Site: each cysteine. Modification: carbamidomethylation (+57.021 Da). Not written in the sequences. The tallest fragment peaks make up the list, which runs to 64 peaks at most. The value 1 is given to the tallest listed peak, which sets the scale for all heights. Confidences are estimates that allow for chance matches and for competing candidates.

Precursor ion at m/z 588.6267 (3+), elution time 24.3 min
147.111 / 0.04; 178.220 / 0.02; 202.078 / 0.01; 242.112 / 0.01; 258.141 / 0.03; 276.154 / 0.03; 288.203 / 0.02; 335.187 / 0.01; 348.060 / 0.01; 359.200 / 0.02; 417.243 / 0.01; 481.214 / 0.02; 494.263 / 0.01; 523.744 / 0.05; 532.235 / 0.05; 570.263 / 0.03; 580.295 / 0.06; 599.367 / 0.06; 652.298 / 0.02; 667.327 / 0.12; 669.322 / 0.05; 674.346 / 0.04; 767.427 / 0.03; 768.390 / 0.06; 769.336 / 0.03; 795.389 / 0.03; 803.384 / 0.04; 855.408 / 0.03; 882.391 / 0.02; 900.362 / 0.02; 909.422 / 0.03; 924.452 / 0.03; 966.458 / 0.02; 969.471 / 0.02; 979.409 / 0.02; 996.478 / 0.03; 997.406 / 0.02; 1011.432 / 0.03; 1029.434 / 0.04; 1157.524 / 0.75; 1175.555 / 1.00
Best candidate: NSDRPVVSNQSYEIR
Conf.: 90%
Could also be: none found
Share of listed intensity explained: 16%; Bond coverage: 10 of 14; Order not shown by the fragments: N1-S2, D3-P5, I14-R15
Assignments:
147.111 / 0.04 <?>; 178.220 / 0.02 <?>; 202.078 / 0.01 <b2>; 242.112 / 0.01 <?>; 258.141 / 0.03 <?>; 276.154 / 0.03 <?>; 288.203 / 0.02 <y2>; 335.187 / 0.01 <?>; 348.060 / 0.01 <?>; 359.200 / 0.02 <?>; 417.243 / 0.01 <y3>; 481.214 / 0.02 <?>; 494.263 / 0.01 <?>; 523.744 / 0.05 <?>; 532.235 / 0.05 <?>; 570.263 / 0.03 <b5>; 580.295 / 0.06 <y4>; 599.367 / 0.06 <?>; 652.298 / 0.02 <b6-17>; 667.327 / 0.12 <y5>; 669.322 / 0.05 <b6>; 674.346 / 0.04 <?>; 767.427 / 0.03 <?>; 768.390 / 0.06 <b7>; 769.336 / 0.03 <?>; 795.389 / 0.03 <y6>; 803.384 / 0.04 <?>; 855.408 / 0.03 <?>; 882.391 / 0.02 <?>; 900.362 / 0.02 <?>; 909.422 / 0.03 <y7>; 924.452 / 0.03 <?>; 966.458 / 0.02 <?>; 969.471 / 0.02 <b9>; 979.409 / 0.02 <?>; 996.478 / 0.03 <y8>; 997.406 / 0.02 <?>; 1011.432 / 0.03 <?>; 1029.434 / 0.04 <?>; 1157.524 / 0.75 <?>; 1175.555 / 1.00 <?>

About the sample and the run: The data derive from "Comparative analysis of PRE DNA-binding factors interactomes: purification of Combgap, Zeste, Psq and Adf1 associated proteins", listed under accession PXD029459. Material from Drosophila melanogaster was analysed. The sample: strain: S2 cells; material: nuclear extract; extract: immunoprecipitation eluate. Enzyme: trypsin. MS used: Orbitrap Fusion Lumos.